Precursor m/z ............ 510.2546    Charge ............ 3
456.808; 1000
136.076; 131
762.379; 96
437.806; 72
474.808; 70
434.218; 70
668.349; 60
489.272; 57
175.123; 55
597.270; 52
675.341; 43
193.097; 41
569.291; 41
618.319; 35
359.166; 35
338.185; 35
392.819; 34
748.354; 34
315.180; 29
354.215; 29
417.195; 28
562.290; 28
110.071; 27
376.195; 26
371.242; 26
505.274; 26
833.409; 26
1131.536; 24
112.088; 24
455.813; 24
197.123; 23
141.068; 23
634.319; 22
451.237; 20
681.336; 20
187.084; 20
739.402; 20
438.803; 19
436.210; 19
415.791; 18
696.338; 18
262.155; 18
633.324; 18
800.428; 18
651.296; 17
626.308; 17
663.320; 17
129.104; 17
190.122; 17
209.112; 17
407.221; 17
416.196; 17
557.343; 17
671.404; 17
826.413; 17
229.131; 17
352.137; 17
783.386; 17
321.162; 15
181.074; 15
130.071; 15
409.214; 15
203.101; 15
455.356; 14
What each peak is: y2 at 262.155 | y3 at 376.195 | y4 at 489.272 | y5 at 618.319 | y6 at 675.341 | y7 at 762.379 | y8 at 833.409 | b3 at 434.218 | b4 at 597.270 | b5 at 696.338 | b11(2+) at 634.319 | y3-17 at 359.166 | b3-18 at 416.196 | b3-17 at 417.195 | a5 at 668.349 | R-17 immonium at 112.088 | Y immonium at 136.076
Assignment: YNRYVASGELNSR [0.99]
Mods: none | Theoretical neutral mass: 1527.7430 Da | Precursor error: -0.7 ppm | Matched intensity: 26% | Bonds covered: 9 of 12 | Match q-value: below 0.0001 | Stretches of unproven order: Y1-R3, S12-R13

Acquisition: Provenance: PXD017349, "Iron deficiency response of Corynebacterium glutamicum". The analysed material came from Corynebacterium glutamicum ATCC 13032. Recorded for this sample: strain: ATCC 13032; genotype: wild type; material: cells; medium: glucose minimal medium; time: late exponential phase; treatment: regular iron; dose: 36 µM iron. The digest was prepared with trypsin. The instrument used was TripleTOF 6600.